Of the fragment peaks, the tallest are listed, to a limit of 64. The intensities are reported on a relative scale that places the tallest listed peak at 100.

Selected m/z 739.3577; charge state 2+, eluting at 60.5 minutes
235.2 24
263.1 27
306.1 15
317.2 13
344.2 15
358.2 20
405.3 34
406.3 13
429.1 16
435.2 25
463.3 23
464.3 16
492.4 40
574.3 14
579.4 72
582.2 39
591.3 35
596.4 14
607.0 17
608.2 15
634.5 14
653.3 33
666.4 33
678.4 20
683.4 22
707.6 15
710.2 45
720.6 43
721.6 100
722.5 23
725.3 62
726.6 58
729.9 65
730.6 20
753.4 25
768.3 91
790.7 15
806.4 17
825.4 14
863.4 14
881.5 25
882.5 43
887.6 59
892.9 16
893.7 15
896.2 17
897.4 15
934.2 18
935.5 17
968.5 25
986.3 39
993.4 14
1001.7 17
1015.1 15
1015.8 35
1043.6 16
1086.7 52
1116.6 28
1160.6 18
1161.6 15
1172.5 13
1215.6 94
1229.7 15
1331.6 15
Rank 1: YVEAQLDAFEMR(+6.02)
Certainty: 35%
Also possible: none of these (prob. 65%)
Matched peaks:
235.2 24 a2
263.1 27 b2
306.1 15 ?
317.2 13 ?
344.2 15 ?
358.2 20 ?
405.3 34 ?
406.3 13 ?
429.1 16 ?
435.2 25 ?
463.3 23 b4
464.3 16 ?
492.4 40 ?
574.3 14 b5-NH3
579.4 72 ?
582.2 39 ?
591.3 35 b5
596.4 14 ?
607.0 17 ?
608.2 15 ?
634.5 14 ?
653.3 33 ?
666.4 33 ?
678.4 20 ?
683.4 22 ?
707.6 15 ?
710.2 45 ?
720.6 43 ?
721.6 100 ?
722.5 23 ?
725.3 62 ?
726.6 58 ?
729.9 65 ?
730.6 20 parent-H2O++
753.4 25 ?
768.3 91 ?
790.7 15 ?
806.4 17 ?
825.4 14 ?
863.4 14 ?
881.5 25 ?
882.5 43 ?
887.6 59 y7
892.9 16 ?
893.7 15 ?
896.2 17 ?
897.4 15 ?
934.2 18 ?
935.5 17 ?
968.5 25 ?
986.3 39 ?
993.4 14 ?
1001.7 17 ?
1015.1 15 ?
1015.8 35 y8
1043.6 16 ?
1086.7 52 y9
1116.6 28 ?
1160.6 18 ?
1161.6 15 ?
1172.5 13 ?
1215.6 94 y10
1229.7 15 ?
1331.6 15 ?

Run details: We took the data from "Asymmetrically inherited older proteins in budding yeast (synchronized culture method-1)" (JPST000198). Taxon: Saccharomyces cerevisiae. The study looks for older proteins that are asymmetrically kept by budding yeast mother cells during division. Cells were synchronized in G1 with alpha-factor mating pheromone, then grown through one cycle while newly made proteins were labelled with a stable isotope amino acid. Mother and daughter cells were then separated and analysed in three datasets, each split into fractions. Recorded for this sample: material: mother cells; treatment: alpha-factor synchronization; time: one cell cycle after G1 release; fraction: fraction 2. Proteins were digested with trypsin. Measurements were performed with LTQ Orbitrap as the instrument. MS2 resolution: low (0.5 m/z tolerance).